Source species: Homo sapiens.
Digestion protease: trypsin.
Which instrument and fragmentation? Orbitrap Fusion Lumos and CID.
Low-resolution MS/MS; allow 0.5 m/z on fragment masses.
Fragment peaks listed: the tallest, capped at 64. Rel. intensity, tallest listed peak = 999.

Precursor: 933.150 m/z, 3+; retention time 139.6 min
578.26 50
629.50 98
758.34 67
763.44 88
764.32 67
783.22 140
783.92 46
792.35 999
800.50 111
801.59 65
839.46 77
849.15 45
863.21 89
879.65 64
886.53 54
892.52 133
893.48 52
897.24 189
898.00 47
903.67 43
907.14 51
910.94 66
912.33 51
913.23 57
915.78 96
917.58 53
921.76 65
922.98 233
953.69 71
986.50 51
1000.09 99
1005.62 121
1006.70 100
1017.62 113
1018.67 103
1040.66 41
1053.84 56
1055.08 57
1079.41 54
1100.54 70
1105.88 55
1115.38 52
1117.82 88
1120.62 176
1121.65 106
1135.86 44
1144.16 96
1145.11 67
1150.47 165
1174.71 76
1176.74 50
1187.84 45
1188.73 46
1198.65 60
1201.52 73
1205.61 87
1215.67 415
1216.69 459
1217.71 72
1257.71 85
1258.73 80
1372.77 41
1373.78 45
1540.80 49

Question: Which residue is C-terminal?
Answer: R = arginine.

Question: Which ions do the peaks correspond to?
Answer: 763.44 [y6] | 892.52 [y7] | 1005.62 [y8] | 1120.62 [y9] | 1257.71 [y10] | 629.50 [y10²⁺] | 1372.77 [y11] | 792.35 [y13²⁺] | 800.50 [b5] | 986.50 [b6] | 1100.54 [b7] | 1215.67 [b8] | 1540.80 [b11] | 839.46 [b12²⁺] | 897.24 [b13²⁺] | 953.69 [b14²⁺] | 1117.82 [b17²⁺] | 1198.65 [b8-NH3] | 801.59 [b5 M+1] | 893.48 [y7 M+1] | 1121.65 [y9 M+1] | 1258.73 [y10 M+1]

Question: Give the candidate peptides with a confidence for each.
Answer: [+229.1629]-VTLQEWNDPLDHDLEAQLIYR
Estimated confidence: high
Runners-up: none close